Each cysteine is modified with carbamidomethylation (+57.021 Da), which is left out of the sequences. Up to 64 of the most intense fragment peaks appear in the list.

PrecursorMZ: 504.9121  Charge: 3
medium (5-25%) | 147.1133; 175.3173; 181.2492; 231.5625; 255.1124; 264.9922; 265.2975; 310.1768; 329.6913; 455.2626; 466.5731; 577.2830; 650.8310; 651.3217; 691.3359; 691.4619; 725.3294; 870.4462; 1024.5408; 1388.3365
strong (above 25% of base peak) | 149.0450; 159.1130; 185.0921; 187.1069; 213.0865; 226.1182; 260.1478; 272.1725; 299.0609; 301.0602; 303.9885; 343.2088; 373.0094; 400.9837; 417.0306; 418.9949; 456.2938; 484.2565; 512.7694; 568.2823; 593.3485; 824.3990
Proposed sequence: DPFEGPNYHIAPR [99%]
Modified residues: none; Formula: C69H97N19O20; Calculated mass: 1511.7157 Da; Matched intensity: 35%; Bonds covered: 10 of 12
Annotation:
m/z 272.1725: y2
m/z 343.2088: y3
m/z 456.2938: y4
m/z 593.3485: y5
m/z 870.4462: y7
m/z 484.2565: y8²⁺
m/z 1024.5408: y9
m/z 512.7694: y9²⁺
m/z 577.2830: y10²⁺
m/z 650.8310: y11²⁺
m/z 466.5731: y12³⁺
m/z 213.0865: b2
m/z 568.2823: y10-H2O²⁺
m/z 185.0921: a2

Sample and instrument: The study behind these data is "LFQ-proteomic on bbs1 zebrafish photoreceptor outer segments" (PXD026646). The sample analysed here came from Danio rerio. Sample details: material: photoreceptor outer segments (retina); genotype: bbs1 knockout; time: adult, 5 months; extract: sucrose gradient enriched outer segments. For digestion, trypsin was used. Spectra were acquired by HCD fragmentation; the instrument was Q Exactive HF.